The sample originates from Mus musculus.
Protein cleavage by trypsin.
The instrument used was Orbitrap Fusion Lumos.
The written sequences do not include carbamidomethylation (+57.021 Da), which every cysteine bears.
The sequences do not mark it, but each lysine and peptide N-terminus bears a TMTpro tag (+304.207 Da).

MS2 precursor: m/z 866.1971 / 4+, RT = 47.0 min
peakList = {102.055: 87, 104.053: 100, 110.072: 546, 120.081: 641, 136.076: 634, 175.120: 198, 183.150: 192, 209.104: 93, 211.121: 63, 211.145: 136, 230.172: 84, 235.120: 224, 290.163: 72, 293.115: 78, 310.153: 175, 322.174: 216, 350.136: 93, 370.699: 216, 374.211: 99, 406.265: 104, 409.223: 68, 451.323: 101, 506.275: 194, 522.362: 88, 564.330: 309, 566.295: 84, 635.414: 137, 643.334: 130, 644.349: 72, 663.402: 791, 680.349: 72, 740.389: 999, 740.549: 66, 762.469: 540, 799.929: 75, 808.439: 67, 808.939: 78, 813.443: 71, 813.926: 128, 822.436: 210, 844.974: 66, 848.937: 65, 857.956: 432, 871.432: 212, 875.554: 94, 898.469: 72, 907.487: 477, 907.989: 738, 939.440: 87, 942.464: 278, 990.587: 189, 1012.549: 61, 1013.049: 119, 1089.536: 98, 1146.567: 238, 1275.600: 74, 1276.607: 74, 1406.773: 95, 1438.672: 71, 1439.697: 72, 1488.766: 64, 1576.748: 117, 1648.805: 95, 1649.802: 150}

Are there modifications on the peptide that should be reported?
No, there is none to report.

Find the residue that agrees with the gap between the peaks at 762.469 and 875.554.
The gap equals 113.085 and corresponds to leucine or isoleucine (L/I), which has a residue mass of 113.084.

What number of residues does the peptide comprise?
A total of 30 residues.

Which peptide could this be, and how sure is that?
1. TTGVVLDSGDGVTHAVPIYEGFAMPHSIMR | confident

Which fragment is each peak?
175.120 y1, 506.275 y4, 643.334 y5, 322.174 y5++, 740.389 y6, 370.699 y6++, 871.432 y7, 942.464 y8, 1089.536 y9, 1146.567 y10, 1275.600 y11, 1438.672 y12, 1648.805 y14, 406.265 b1, 564.330 b3, 663.402 b4, 762.469 b5, 875.554 b6, 990.587 b7, 822.436 b14++, 857.956 b15++, 907.487 b16++, 1012.549 b18++, 848.937 b15-H2O++, 898.469 b16-H2O++, 183.150 internal-PI-CO, 209.104 internal-HA, 211.145 internal-PI, 235.120 internal-PH, 293.115 internal-YE, 310.153 internal-THA, 350.136 internal-YEG, 374.211 internal-PIY, 409.223 internal-VTHA, 102.055 immonium E, 104.053 immonium M, 110.072 immonium H, 120.081 immonium F, 136.076 immonium Y, 907.989 b16++ M+1, 1013.049 b18++ M+1, 1276.607 y11 M+1, 1649.802 y14 M+1